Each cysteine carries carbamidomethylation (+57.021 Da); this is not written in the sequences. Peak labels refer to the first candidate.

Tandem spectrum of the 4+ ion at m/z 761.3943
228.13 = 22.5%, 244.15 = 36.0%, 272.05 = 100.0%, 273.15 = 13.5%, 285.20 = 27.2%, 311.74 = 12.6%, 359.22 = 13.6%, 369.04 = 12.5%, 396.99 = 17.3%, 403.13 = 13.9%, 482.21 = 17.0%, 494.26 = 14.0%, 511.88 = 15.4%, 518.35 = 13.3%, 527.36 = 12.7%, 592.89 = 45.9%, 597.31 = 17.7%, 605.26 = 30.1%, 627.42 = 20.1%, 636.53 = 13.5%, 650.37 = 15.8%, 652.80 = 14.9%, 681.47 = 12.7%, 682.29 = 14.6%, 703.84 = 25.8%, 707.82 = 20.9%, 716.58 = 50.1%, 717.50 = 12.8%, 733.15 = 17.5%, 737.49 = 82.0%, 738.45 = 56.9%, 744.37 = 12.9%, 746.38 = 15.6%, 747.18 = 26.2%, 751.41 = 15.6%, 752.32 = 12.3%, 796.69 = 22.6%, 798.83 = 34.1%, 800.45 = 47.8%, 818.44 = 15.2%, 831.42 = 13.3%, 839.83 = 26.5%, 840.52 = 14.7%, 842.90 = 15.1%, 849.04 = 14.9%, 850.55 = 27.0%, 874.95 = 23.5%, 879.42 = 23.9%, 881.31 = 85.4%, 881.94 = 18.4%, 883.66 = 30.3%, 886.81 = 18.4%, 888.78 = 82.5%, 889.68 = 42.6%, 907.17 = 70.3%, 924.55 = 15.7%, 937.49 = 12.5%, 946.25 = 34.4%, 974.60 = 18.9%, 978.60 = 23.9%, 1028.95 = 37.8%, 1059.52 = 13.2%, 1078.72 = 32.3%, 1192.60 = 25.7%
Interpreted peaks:
737.49  y6+
850.55  y7+ +I
1078.72  y9+ +DL
747.18  y13++
796.69  y14++ +V
888.78  y16++ +PS
592.89  y16+++
1059.52  y19++ +LDN
272.05  b3+ +DGV
403.13  b4+ +M
597.31  b6+ +PP
285.20  y2-H2O+
881.94  b17-H2O++
244.15  a3+
482.21  b5-H2O+ or y8++
Peptide: DGVMPPTLNLDNPSVETAIDLIPHEAKR 0.99
Mods: none; Formula: C132H216N36O44S; Precursor mass error: -0.4 ppm; Precursor neutral mass: 3041.548 Da; Order not fixed by the main ion series: D1-V3, T7-N9, L10-N12, P13-S14, E16-I19, D20-L21, P23-R28

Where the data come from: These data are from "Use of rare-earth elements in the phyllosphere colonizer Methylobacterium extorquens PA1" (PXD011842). The sample was sourced from Methylorubrum extorquens PA1. The sample: strain: PA1; material: bacterial cells. For digestion, trypsin was used. Run on Orbitrap Fusion, fragmented with HCD. Fragment m/z values are accurate only to about 0.5.